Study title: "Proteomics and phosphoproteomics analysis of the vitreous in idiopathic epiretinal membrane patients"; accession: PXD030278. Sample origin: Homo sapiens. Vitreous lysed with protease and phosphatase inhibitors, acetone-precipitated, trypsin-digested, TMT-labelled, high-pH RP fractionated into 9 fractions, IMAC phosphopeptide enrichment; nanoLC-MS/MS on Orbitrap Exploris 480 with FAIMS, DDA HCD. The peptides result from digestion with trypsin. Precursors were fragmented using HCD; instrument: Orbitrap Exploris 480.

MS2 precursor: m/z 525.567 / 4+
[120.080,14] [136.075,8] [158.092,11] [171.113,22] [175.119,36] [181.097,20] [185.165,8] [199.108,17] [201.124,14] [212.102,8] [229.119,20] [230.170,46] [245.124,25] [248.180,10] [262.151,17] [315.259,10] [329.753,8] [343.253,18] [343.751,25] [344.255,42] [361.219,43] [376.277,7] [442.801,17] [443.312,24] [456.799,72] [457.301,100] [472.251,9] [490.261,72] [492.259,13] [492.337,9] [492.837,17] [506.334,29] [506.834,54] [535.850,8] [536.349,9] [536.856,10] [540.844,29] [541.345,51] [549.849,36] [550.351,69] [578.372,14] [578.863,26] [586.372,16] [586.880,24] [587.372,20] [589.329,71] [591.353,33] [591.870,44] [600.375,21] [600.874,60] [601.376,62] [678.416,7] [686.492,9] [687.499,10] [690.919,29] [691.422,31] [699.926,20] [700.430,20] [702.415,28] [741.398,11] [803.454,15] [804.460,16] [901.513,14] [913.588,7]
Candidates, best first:
1. [TMT6plex]-K[TMT6plex]VPQ[Deamidated]VSTPTLVEVSR | 95%
Bond coverage: 12 of 14
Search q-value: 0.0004
Residues whose order the peaks leave open: K1-V2, P3-Q4
Fragment ions:
m/z 175.119: y1
m/z 262.151: y2
m/z 361.219: y3
m/z 490.261: y4
m/z 589.329: y5
m/z 702.415: y6
m/z 803.454: y7
m/z 686.492: b2
m/z 343.751: b2++
m/z 456.799: b4++
m/z 506.334: b5++
m/z 549.849: b6++
m/z 600.375: b7++
m/z 158.092: y1-NH3
m/z 245.124: y2-NH3
m/z 472.251: y4-H2O
m/z 540.844: b6-H2O++
m/z 171.113: int TP-CO
m/z 181.097: int TP-H2O
m/z 199.108: int TP
m/z 201.124: int Q[Deamidated]V-CO
m/z 229.119: int Q[Deamidated]V
m/z 230.170: tag ion
m/z 804.460: y7 13C